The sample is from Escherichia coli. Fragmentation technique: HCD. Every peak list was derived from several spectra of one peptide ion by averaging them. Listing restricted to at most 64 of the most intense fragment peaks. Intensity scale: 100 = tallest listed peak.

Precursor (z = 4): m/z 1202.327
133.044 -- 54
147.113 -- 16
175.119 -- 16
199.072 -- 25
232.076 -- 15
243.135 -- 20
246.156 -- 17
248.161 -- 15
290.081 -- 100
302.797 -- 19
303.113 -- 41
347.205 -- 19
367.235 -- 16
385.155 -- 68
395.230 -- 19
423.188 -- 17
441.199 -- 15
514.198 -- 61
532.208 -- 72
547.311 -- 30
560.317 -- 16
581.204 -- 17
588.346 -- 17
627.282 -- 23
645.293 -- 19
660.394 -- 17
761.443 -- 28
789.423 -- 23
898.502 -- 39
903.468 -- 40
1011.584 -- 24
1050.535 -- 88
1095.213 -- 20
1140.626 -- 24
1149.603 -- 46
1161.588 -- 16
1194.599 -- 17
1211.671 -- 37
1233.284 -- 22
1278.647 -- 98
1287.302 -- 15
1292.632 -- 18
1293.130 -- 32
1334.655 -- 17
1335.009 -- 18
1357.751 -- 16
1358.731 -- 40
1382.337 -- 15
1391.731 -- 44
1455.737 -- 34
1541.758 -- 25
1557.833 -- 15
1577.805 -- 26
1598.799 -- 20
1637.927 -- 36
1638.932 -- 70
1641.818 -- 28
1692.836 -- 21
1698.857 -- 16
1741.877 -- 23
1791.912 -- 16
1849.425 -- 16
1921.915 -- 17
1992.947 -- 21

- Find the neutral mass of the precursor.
  4805.279 Da, found by subtracting 1.00728 from the m/z and multiplying the difference by 4.

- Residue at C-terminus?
  It is lysine (K).

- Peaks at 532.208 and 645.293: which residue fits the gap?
  Subtraction gives 113.085, which matches the residue mass of leucine or isoleucine (L/I) (113.084).

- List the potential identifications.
  - EIC(cam)EIC(cam)AAYDVSLSLGDGLRPGSIQDANDEAQFAELHTLGELTK	confident

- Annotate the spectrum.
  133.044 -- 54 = imm. C(cam)
147.113 -- 16 = y1
175.119 -- 16 = ?
199.072 -- 25 = ?
232.076 -- 15 = internal C(cam)A
243.135 -- 20 = b2
246.156 -- 17 = ?
248.161 -- 15 = y2
290.081 -- 100 = internal C(cam)E
302.797 -- 19 = ?
303.113 -- 41 = internal C(cam)AA
347.205 -- 19 = ?
367.235 -- 16 = ?
385.155 -- 68 = b3-18
395.230 -- 19 = ?
423.188 -- 17 = ?
441.199 -- 15 = ?
514.198 -- 61 = b4-18
532.208 -- 72 = b4
547.311 -- 30 = y5
560.317 -- 16 = ?
581.204 -- 17 = ?
588.346 -- 17 = ?
627.282 -- 23 = b5-18
645.293 -- 19 = b5
660.394 -- 17 = y6
761.443 -- 28 = y7
789.423 -- 23 = ?
898.502 -- 39 = y8
903.468 -- 40 = ?
1011.584 -- 24 = y9
1050.535 -- 88 = ?
1095.213 -- 20 = ?
1140.626 -- 24 = y10
1149.603 -- 46 = ?
1161.588 -- 16 = y33^3
1194.599 -- 17 = y34^3
1211.671 -- 37 = y11
1233.284 -- 22 = ?
1278.647 -- 98 = ?
1287.302 -- 15 = y36^3
1292.632 -- 18 = y24^2
1293.130 -- 32 = y24^2 M+1
1334.655 -- 17 = y38^3
1335.009 -- 18 = y38^3 M+1
1357.751 -- 16 = ?
1358.731 -- 40 = y12
1382.337 -- 15 = ?
1391.731 -- 44 = ?
1455.737 -- 34 = y27^2
1541.758 -- 25 = y29^2
1557.833 -- 15 = y14
1577.805 -- 26 = ?
1598.799 -- 20 = ?
1637.927 -- 36 = ?
1638.932 -- 70 = ?
1641.818 -- 28 = y31^2
1692.836 -- 21 = ?
1698.857 -- 16 = ?
1741.877 -- 23 = y33^2
1791.912 -- 16 = ?
1849.425 -- 16 = ?
1921.915 -- 17 = ?
1992.947 -- 21 = ?

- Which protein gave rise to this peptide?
  Phosphomethylpyrimidine synthase (thiC, P30136), residues 378 to 421.